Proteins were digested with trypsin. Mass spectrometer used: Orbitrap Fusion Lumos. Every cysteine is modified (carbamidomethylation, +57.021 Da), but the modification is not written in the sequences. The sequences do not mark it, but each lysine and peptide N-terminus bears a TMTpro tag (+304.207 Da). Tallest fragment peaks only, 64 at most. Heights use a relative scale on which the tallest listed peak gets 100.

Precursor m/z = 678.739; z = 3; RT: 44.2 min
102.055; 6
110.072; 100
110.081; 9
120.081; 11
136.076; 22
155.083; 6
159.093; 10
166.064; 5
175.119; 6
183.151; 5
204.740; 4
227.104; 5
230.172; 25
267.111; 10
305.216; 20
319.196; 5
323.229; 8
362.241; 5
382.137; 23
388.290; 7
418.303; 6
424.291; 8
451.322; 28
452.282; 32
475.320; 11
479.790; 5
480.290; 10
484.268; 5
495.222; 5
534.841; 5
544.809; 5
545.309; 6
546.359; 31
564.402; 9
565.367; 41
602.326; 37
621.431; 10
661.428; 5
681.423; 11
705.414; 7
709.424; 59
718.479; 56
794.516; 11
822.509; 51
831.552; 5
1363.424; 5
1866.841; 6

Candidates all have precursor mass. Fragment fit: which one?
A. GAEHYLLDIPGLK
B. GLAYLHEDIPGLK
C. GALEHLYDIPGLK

GLAYLHEDIPGLK, candidate B.

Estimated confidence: 99%
Peak labels:
| m/z | ion |
|---|---|
| 102.055 | Imm-E |
| 110.072 | Imm-H |
| 136.076 | Imm-Y |
| 155.083 | int(PG) |
| 267.111 | int(HE) |
| 305.216 | tag ion |
| 362.241 | b1 |
| 382.137 | int(HED) |
| 451.322 | y1 |
| 475.320 | b2 |
| 480.290 | b6++ |
| 495.222 | int(LHED) |
| 544.809 | b7++ |
| 545.309 | b7++ 13C |
| 546.359 | b3 |
| 564.402 | y2 |
| 602.326 | b8++ |
| 621.431 | y3 |
| 709.424 | b4 |
| 718.479 | y4 |
| 794.516 | a5 |
| 822.509 | b5 |
| 831.552 | y5 |